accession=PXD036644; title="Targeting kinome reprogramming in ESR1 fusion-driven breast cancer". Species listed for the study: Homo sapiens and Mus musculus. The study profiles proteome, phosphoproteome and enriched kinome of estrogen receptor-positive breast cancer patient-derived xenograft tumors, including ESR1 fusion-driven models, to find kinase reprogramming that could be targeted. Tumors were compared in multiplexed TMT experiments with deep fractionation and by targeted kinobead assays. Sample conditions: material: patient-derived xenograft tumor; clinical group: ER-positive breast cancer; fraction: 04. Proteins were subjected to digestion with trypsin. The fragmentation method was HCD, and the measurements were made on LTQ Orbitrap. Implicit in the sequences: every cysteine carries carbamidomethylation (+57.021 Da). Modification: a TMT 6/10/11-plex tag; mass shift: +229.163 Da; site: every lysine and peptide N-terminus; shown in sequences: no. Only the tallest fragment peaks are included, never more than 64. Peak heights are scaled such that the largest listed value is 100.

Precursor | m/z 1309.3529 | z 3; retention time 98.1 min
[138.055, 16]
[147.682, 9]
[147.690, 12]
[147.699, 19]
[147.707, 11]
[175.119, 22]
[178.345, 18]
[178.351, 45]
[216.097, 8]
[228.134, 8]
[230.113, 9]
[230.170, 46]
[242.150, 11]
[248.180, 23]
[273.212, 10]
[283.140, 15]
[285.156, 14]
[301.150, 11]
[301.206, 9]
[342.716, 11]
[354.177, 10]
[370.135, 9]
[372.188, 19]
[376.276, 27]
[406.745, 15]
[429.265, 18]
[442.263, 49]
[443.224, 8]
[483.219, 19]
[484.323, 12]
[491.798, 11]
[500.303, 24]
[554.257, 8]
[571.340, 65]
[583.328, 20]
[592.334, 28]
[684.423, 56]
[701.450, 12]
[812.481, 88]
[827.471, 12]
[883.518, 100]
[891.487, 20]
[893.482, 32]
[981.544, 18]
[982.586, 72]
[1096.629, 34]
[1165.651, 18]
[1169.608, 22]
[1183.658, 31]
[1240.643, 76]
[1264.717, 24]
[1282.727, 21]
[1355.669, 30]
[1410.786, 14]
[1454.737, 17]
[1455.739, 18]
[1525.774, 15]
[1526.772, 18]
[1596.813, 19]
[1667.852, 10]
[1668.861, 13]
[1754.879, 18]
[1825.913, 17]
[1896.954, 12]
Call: AQAALQAVNSVQSGNLALAASAAAVDAGMAM(+15.99)AGQSPVLR [tentative, 50%]; or AQAALQAVNSVQSGNLALAASAAAVDAGM(+15.99)AMAGQSPVLR [tentative, 40%]
Localization is not certain.
Measured neutral mass: 3925.037 Da
Labelled peaks (top candidate):
y1: 175.119
y4: 484.323
y8: 827.471
b1: 301.206
b2: 429.265
b3: 500.303
b4: 571.340
b5: 684.423
b6: 812.481
b7: 883.518
b8: 982.586
b9: 1096.629
b10: 1183.658
b11: 1282.727
b12: 1410.786
y10-CH4SO: 981.544
y12-CH4SO: 1169.608
y13-CH4SO: 1240.643
y14-CH4SO: 1355.669
y15-CH4SO: 1454.737
y16-CH4SO: 1525.774
y17-CH4SO: 1596.813
y18-CH4SO: 1667.852
y19-CH4SO: 1754.879
y20-CH4SO: 1825.913
y21-CH4SO: 1896.954
b10-H2O: 1165.651
b11-H2O: 1264.717
a1: 273.212
int(QS): 216.097
int(VQ): 228.134
int(AAS): 230.113
int(LQ): 242.150
int(VNS-H2O): 283.140
int(AVN): 285.156
int(VNS): 301.150
int(AVNS): 372.188
intact tag: 230.170
y15-CH4SO isotope: 1455.739
y16-CH4SO isotope: 1526.772
y18-CH4SO isotope: 1668.861